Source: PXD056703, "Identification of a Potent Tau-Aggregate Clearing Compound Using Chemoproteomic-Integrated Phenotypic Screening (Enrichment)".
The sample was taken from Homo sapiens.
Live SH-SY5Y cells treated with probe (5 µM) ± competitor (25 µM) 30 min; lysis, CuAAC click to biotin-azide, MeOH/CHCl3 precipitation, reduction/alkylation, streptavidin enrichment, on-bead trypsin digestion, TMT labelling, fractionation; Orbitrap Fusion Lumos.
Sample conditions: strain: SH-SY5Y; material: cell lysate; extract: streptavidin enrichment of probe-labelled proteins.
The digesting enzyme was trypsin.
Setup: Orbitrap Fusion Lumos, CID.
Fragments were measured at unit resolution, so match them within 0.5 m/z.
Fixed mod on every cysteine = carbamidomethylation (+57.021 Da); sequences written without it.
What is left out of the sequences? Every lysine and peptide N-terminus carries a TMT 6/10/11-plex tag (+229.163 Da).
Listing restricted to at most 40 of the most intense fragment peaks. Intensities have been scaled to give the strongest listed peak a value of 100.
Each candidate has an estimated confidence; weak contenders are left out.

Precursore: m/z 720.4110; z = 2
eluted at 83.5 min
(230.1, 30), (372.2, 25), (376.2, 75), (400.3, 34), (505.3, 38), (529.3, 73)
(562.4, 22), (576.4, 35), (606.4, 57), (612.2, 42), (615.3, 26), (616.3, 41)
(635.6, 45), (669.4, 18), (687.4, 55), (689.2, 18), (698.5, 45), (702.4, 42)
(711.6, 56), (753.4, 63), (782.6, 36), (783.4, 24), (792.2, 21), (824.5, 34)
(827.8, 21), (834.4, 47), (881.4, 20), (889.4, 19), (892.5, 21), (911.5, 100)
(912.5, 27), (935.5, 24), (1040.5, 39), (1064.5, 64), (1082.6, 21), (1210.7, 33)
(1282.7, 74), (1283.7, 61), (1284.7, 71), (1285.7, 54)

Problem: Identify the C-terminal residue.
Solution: Lysine [K].

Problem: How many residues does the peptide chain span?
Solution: Length: 9 residues.

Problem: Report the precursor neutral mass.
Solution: Multiplying (m/z − 1.00728) by 2 gives a neutral mass of 1438.807 Da.

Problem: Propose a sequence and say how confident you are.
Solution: {"GLESAFTEK": "confident, 99%"}

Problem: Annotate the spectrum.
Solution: 911.5 [y_6] | 376.2 [y_1] | 529.3 [b_3] | 1064.5 [b_8] | 753.4 [y_4] | 606.4 [y_3] | 711.6 [parent-H2O++] | 687.4 [b_5] | 834.4 [b_6] | 616.3 [b_4] | 1040.5 [y_7] | 505.3 [y_2] | 400.3 [b_2] | 824.5 [y_5] | 912.5 [y_6 M+1] | 372.2 [a_2] | 935.5 [b_7] | 669.4 [b_5-H2O]

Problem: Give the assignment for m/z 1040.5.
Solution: The peak at m/z 1040.5 is the ion y_7, which here means the last 7 residues (ESAFTEK), charge 1+.

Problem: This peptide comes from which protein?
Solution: A-kinase anchor protein 13 (AKAP13, Q12802), residues 1291 to 1299.